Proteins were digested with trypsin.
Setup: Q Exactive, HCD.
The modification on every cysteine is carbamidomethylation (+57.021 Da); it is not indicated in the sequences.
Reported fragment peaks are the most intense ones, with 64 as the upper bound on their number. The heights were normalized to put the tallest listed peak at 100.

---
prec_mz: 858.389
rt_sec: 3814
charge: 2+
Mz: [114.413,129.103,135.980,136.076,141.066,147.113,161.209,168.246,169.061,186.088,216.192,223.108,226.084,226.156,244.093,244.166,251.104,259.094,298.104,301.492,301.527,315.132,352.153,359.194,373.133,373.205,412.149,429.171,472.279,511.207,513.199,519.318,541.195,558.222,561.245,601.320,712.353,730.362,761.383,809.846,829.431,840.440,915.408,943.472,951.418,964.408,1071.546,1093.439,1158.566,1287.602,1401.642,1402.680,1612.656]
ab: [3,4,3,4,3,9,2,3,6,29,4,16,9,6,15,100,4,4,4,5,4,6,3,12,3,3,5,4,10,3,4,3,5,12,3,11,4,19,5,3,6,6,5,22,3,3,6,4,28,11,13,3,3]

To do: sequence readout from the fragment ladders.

A neutral mass of 1714.763 Da follows from the precursor at m/z 858.389 with charge 2+.

The y-ion series, read from the C-terminus, with a start of 19.018 (water plus a proton):
y1 147.113: +128.095 = K
y2 244.166: +97.053 = P
y3 359.194: +115.028 = D
y4 472.279: +113.085 = L/I
y5 601.320: +129.041 = E
y6 730.362: +129.042 = E
y7 829.431: +99.069 = V
y8 943.472: +114.041 = N
y9 1071.546: +128.074 = Q
y10 1158.566: +87.020 = S
y11 1287.602: +129.036 = E
y12 1401.642: +114.040 = N
Last y -> MH+ (whole peptide): 314.13 = possibly Q + W (order not shown)

The b series goes from the N-terminus, and its starting value is a proton (1.007):
b2 186.088: +185.081 = possibly A + N, or G + Q (order not shown)
b3 315.132: +129.044 = E
b4 429.171: +114.039 = N
b5 558.222: +129.051 = E

Combined: <185.081>ENESQNVEELDPK. These steps give only the mass of each gap. I and L are not distinguished.

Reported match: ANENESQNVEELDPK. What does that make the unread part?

AN accounts for the 185.081 gap (calc. 185.080).
The whole peptide comes to 1714.765 Da, against 1714.763 measured.

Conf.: confident, 99%
Ion assignments: 244.166 y2, 186.088 b2, 1158.566 y10, 943.472 y8, 730.362 y6, 244.093 NE internal, 1401.642 y12, 359.194 y3, 558.222 b5, 1287.602 y11, 601.320 y5, 472.279 y4, 147.113 y1, 226.084 NE-18 internal, 315.132 b3, 226.156 y2-18, 169.061 b2-17, 829.431 y7, 1071.546 y9, 541.195 b5-17, 412.149 b4-17, 298.104 b3-17, 259.094 EE internal, 429.171 b4, 712.353 y6-18, 129.103 y1-18, 373.133 ENE internal